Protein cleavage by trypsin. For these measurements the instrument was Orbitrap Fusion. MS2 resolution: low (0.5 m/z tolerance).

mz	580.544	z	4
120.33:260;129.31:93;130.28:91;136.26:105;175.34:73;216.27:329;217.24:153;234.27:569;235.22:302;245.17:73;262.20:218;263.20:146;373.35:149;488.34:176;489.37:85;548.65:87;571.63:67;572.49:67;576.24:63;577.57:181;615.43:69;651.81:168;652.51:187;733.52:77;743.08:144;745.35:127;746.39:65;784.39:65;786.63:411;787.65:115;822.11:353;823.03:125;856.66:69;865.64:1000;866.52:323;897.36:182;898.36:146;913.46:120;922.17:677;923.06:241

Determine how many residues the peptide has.
21 amino acid residues.

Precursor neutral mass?
From (m/z − 1.00728) × 4 we get 2318.147 Da.

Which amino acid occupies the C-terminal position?
Lysine, written K.

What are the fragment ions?
imm(F): 120.33
b3(2+): 175.34
a2: 234.27
b2: 262.20
y6(2+) or y3-H2O: 373.35
y4: 488.34
y15(3+): 548.65
p-H2O(4+): 576.24
y16(3+): 577.57
y13(2+): 743.08
y6: 745.35
y6+i: 746.39
y14(2+): 786.63
y15(2+): 822.11
y16(2+): 865.64
y17(2+): 922.17

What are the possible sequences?
NFSQLSASSVRPDGKPC[Carbamidomethyl]PPFK (confidence 99%)

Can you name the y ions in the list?
y4, y6, y13, y14, y15, y16 and y17.

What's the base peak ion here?
The ion at m/z 865.64 is y16(2+), corresponding to the last 16 residues (SASSVRPDGKPCPPFK), charge 2+.

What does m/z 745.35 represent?
The peak at m/z 745.35 comes from y6, that is, the last 6 residues (PCPPFK), charge 1+.